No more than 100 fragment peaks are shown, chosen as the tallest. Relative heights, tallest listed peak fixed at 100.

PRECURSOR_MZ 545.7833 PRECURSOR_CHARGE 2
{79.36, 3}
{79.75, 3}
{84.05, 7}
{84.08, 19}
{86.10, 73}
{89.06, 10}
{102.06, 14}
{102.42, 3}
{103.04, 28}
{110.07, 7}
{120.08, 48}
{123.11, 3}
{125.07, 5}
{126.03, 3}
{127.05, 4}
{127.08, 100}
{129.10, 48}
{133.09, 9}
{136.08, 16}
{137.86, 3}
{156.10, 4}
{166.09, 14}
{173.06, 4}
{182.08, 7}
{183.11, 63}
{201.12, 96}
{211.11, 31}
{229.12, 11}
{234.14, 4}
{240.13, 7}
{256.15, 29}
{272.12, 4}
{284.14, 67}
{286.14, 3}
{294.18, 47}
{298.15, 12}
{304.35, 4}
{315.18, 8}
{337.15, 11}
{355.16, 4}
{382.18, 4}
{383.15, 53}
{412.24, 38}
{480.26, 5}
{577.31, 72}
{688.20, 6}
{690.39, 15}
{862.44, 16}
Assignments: 166.09 -> y1 +F, 294.18 -> y2 +K, 480.26 -> y3 +W, 577.31 -> y4 +P, 690.39 -> y5 +L, 862.44 -> y7 +GD, 229.12 -> b2 +EV, 286.14 -> b3 +G, 211.11 -> b2-H2O, 383.15 -> b4-H2O, 102.06 -> a1, 201.12 -> a2, 173.06 -> internal GD, 256.15 -> internal PW-CO, 272.12 -> internal VGD, 284.14 -> internal PW, 315.18 -> internal WK, 412.24 -> internal PWK, 84.05 -> Imm-E-H2O, 84.08 -> Imm-K-NH3, 86.10 -> Imm-L/I, 120.08 -> Imm-F
Peptide matches:
- EVGDLPWKF (0.99)
PTMs: none | Chemical formula: C53H75N11O14 | Precursor mass error: +2.3 ppm | Explained intensity: 65% | Protein's organism: Homo sapiens | Neutral mass: 1089.552 Da

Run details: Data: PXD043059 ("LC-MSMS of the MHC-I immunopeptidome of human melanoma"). The sample under study is from Homo sapiens. Sample conditions: extract: MHC class I immunoprecipitated peptides. Protease: none. Instrument of acquisition: orbitrap.